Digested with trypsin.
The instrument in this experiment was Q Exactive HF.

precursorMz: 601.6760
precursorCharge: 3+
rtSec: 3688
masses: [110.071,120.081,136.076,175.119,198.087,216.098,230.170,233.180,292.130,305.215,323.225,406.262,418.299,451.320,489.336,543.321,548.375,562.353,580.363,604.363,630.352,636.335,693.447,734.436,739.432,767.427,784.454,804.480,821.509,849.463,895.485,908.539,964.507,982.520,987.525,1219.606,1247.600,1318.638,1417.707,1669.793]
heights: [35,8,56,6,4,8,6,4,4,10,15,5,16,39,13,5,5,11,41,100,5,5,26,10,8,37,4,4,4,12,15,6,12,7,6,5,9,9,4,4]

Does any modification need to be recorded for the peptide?
Yes, list a TMTpro tag on the N-terminus and a TMTpro tag on K10.

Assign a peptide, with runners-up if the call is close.
(tmtpro)-LADYQSQLEK(tmtpro)
Match confidence: 99%
Also possible: none

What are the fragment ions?
Y immonium (136.08) | int(QS-H2O) (198.09) | int(QS) (216.10) | int(YQ) (292.13) | intact tag (305.22) | b1 (418.30) | y1 (451.32) | b2 (489.34) | y2-H2O (562.35) | y2 (580.36) | b3 (604.36) | y3 (693.45) | a4 (739.43) | b4 (767.43) | y4-NH3 (804.48) | y4 (821.51) | b5 (895.49) | y5 (908.54) | b6-H2O (964.51) | b6 (982.52)